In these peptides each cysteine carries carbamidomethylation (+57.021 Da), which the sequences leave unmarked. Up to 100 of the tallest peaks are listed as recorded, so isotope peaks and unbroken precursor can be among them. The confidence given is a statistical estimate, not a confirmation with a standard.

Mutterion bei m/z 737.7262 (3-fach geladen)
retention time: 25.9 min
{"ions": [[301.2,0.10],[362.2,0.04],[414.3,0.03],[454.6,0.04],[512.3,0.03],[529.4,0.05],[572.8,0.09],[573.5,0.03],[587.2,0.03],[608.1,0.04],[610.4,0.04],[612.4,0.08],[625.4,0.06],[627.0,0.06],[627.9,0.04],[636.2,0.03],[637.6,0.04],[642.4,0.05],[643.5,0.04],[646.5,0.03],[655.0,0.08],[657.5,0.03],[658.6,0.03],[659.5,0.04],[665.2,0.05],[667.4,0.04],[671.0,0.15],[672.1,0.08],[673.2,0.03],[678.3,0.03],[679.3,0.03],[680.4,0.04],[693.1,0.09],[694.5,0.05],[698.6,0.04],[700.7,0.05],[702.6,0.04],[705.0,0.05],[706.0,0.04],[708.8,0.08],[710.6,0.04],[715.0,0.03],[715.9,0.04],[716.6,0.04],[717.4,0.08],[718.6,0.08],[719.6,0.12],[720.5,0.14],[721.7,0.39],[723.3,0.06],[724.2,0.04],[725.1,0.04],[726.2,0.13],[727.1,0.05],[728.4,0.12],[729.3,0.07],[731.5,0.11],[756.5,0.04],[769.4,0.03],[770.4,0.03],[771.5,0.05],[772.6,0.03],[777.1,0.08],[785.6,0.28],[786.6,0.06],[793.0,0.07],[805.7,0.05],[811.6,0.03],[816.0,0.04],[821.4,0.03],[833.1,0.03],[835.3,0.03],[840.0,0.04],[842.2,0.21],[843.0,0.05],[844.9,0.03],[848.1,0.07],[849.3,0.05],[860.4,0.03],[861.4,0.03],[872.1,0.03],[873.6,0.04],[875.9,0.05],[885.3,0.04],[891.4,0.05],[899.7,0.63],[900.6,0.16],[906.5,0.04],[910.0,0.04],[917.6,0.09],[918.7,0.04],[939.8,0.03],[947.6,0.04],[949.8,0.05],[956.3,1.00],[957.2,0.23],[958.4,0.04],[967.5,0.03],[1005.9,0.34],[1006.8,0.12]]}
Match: SNVLDIQGSTEGSAIKDHVLK
Assignment confidence: 0.90
Mods: none
Monoisotopic mass: 2210.1543 Da
Mass error: +1.1 ppm
Bonds covered: 8 of 20
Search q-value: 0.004
Source protein: Protein disulfide-isomerase (PDIA4, F6WGL8)
Protein positions: 974-994
Organism: Equus caballus
Order taken from the database: S1-N2, S9-E11, G12-K21
Annotated peaks:
ion	m/z
y13++	693.1
y14++	721.7
y15++	785.6
y16++	842.2
y17++	899.7
y18++	956.3
y19++	1005.9
y19+++	671.0
b3	301.2
b4	414.3
b6	642.4
b7	770.4
b11++	572.8

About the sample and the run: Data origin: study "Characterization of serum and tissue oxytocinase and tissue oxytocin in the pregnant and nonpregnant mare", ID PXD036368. Taxon: Equus caballus. Digestion was done with trypsin. Acquired on Orbitrap Fusion. Fragments were measured at unit resolution, so match them within 0.5 m/z.